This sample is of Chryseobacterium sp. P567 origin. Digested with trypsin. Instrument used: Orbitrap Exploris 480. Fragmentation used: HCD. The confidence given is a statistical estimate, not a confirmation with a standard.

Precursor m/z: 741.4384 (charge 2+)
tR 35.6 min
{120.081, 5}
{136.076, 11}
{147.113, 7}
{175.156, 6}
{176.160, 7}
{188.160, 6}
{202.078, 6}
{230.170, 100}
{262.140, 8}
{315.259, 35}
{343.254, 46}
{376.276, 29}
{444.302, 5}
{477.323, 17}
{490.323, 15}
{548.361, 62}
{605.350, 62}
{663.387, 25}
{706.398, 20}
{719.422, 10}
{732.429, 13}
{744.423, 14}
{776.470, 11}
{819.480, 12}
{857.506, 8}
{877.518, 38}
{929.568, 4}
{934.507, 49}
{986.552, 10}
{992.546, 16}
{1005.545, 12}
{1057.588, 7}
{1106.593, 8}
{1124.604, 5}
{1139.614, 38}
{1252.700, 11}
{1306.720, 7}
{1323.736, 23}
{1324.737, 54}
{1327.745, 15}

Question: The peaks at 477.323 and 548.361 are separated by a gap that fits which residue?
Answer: Observed 71.038, residue mass 71.037, matched to alanine (A).

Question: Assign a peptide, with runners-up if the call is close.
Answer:
* [TMT6plex]-IFDTIDATK[TMT6plex] (confidence 0.90)

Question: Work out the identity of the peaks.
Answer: 376.276 (y1 +K[TMT6plex]) | 477.323 (y2 +T) | 548.361 (y3 +A) | 663.387 (y4 +D) | 776.470 (y5 +I) | 877.518 (y6 +T) | 992.546 (y7 +D) | 1139.614 (y8 +F) | 343.254 (b1 +[TMT6plex]-I) | 490.323 (b2 +F) | 605.350 (b3 +D) | 706.398 (b4 +T) | 819.480 (b5 +I) | 934.507 (b6 +D) | 1005.545 (b7 +A) | 1106.593 (b8 +T) | 315.259 (a1) | 732.429 (precursor-H2O 2+) | 120.081 (F immonium) | 230.170 (intact tag)

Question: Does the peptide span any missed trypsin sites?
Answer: Missed cleavages: none.

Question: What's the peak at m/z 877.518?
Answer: The signal at m/z 877.518 is annotated y6: the last 6 residues (TIDATK), charge 1+.

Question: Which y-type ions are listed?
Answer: y1, y2, y3, y4, y5, y6, y7 and y8.

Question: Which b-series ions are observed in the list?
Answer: b1, b2, b3, b4, b5, b6, b7 and b8.